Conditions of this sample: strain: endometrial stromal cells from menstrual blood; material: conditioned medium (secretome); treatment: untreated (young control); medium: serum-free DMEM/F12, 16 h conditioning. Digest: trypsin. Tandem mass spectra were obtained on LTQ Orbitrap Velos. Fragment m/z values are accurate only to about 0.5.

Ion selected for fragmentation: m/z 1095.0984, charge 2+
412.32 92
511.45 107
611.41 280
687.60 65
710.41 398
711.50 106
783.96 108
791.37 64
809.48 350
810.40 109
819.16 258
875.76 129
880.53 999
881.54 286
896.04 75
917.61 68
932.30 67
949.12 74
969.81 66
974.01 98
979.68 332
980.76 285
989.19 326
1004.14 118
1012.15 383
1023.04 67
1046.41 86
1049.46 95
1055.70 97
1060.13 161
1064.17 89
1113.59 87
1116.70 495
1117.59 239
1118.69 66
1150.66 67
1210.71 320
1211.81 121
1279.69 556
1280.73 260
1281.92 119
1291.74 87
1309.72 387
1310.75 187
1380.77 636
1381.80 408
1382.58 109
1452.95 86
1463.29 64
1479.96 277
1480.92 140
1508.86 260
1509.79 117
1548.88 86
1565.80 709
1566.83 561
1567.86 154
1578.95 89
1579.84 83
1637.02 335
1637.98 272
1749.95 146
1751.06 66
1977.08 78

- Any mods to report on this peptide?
  Yes, report carbamidomethylation on C17.

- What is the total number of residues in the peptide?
  The peptide is 20 residues long.

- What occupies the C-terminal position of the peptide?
  R = arginine.

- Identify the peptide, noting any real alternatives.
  {"VIGGLLAGQTYHVAVVC[+57.0215]YLR": 0.99}

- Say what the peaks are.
  412.32 is a(5), 611.41 is y(4), 710.41 is y(5), 711.50 is y(5)+i, 809.48 is y(6), 810.40 is y(6)+i, 819.16 is y(14)^2, 875.76 is y(15)^2, 880.53 is y(7), 881.54 is y(7)+i, 932.30 is y(16)^2, 979.68 is y(8), 989.19 is y(18)^2, 1055.70 is b(11)-H2O, 1116.70 is y(9), 1117.59 is y(9)+i, 1210.71 is b(12), 1211.81 is b(12)+i, 1279.69 is y(10), 1280.73 is y(10)+i, 1291.74 is b(13)-H2O, 1309.72 is b(13), 1310.75 is b(13)+i, 1380.77 is y(11), 1381.80 is y(11)+i, 1479.96 is b(15), 1480.92 is b(15)+i, 1508.86 is y(12), 1509.79 is y(12)+i, 1548.88 is y(13)-NH3, 1565.80 is y(13), 1566.83 is y(13)+i, 1578.95 is b(16), 1579.84 is b(16)+i, 1637.02 is y(14), 1637.98 is y(14)+i, 1749.95 is y(15), 1751.06 is y(15)+i, 1977.08 is y(18)

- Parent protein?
  Collagen alpha-3(VI) chain (COL6A3, P12111), residues 3044 to 3063.

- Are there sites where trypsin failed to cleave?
  No.